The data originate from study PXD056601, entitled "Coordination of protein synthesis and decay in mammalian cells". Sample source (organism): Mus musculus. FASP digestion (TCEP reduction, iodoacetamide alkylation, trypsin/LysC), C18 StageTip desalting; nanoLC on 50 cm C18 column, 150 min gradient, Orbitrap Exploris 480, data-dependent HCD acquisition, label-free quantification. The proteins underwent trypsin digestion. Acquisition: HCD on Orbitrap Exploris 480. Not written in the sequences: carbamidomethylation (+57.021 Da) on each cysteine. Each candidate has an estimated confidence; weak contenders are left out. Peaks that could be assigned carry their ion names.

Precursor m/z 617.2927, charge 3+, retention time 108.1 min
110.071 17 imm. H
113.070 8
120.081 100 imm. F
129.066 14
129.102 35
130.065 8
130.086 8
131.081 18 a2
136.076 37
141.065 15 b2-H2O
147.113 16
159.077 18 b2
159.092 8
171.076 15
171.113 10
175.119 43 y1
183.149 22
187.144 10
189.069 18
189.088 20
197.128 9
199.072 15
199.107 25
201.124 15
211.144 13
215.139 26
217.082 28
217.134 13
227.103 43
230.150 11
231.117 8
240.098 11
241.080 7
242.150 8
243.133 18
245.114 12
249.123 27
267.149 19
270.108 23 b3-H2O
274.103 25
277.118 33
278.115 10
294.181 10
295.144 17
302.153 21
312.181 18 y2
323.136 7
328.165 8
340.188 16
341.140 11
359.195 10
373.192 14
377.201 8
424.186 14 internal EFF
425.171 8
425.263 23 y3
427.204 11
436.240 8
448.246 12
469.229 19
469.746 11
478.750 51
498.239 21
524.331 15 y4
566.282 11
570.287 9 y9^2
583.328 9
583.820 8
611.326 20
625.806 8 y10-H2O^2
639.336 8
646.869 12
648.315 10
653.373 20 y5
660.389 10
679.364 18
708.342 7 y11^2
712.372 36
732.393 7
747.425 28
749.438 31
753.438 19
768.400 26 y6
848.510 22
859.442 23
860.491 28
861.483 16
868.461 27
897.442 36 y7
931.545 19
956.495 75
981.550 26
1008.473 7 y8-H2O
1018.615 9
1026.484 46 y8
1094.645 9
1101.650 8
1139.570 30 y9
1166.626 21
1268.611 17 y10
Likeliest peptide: ASEFFELEEDEVLHR
How sure: almost certain
PTMs: none
Chemical formula: C82H120N20O29
Error: +1.8 ppm
Bonds covered: 12 of 14
Species: Mus musculus
Precursor neutral mass: 1848.856 Da
Stretches of unproven order: A1-S2, E3-F4
Another precursor seems to contribute: ESPEIEPLPFTLAHDR [z=3] - 217.082 [b2]; 427.204 [y3]; 498.239 [y4]; 611.326 [y5]; 712.372 [y6]; 859.442 [y7]; 956.495 [y8]; 1166.626 [y10]